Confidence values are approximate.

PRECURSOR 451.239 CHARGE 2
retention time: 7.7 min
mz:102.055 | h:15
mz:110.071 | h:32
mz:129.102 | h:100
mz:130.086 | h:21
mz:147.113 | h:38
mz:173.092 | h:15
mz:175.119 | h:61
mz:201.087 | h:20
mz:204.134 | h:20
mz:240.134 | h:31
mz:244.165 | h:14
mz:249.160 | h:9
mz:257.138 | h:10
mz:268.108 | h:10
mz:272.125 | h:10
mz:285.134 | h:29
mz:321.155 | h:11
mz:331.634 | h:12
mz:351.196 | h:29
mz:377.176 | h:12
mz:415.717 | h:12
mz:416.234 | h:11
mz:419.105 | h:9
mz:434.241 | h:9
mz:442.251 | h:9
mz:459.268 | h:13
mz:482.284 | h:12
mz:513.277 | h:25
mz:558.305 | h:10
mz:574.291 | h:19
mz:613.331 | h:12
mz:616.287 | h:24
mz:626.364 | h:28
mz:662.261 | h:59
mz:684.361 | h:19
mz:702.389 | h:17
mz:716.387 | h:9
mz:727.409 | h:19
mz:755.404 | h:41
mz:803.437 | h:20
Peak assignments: 175.119 y1 +R, 351.196 y6++, 415.717 y7++ +E, 201.087 b2 +AE, 272.125 b3 +A, 482.284 y4-NH3, 613.331 y5-NH3, 684.361 y6-NH3, 173.092 a2, 102.055 imm. E
Best hit: AEAMARPR
Est. probability: 99%
Theoretical neutral mass: 900.4600 Da
Intensity explained: 23%
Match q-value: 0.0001
Species: Akkermansia muciniphila

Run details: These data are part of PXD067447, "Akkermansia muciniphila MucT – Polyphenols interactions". The sample is from Akkermansia muciniphila ATCC BAA-835. Recorded for this sample: strain: MucT (ATCC BAA-835); material: cells; medium: basal medium; treatment: vehicle control; time: 21 h. The peptides come from proteins digested with trypsin. The spectra come from Orbitrap Exploris 480, and fragmentation was by HCD.